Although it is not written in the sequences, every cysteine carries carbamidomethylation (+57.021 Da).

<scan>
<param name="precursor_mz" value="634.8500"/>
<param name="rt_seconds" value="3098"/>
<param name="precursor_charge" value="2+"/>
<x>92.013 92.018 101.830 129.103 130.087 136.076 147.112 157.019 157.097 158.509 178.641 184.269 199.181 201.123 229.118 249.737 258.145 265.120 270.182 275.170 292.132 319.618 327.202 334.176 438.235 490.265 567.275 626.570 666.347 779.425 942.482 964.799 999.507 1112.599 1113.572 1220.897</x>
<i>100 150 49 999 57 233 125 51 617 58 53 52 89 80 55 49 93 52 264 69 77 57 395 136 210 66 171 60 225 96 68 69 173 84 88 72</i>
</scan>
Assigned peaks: y(1)+ 147.112, y(2)+ 275.170, y(3)+ 438.235, y(4)+ 567.275, y(5)+ 666.347, y(6)+ 779.425, y(7)+ 942.482, y(8)+ 999.507, y(9)+ 1112.599, b(1)+ 157.097, b(2)+ 270.182, b(3)+ 327.202, b(4)+ 490.265, y(1)-NH3+ 130.087, y(2)-NH3+ 258.145, a(1)+ 129.103, internal VE-CO 201.123, internal VE 229.118, internal LGY 334.176, immonium Y 136.076
Best match: [Carbamyl]-ILGYIVEYQK, strong
Mods: carbamylation on the N-terminus | Chemical formula: C60H93N13O17 | Calculated mass: 1267.6812 Da | Share of listed intensity explained: 79% | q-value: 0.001 | Neutral mass: 1267.685 Da | Stretches of unproven order: none

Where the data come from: The sample was prepared from Sus scrofa domesticus. The sample: material: decellularized heart extracellular matrix hydrogel. Protein digestion was performed with trypsin. How were the spectra acquired? On Q Exactive HF, using HCD.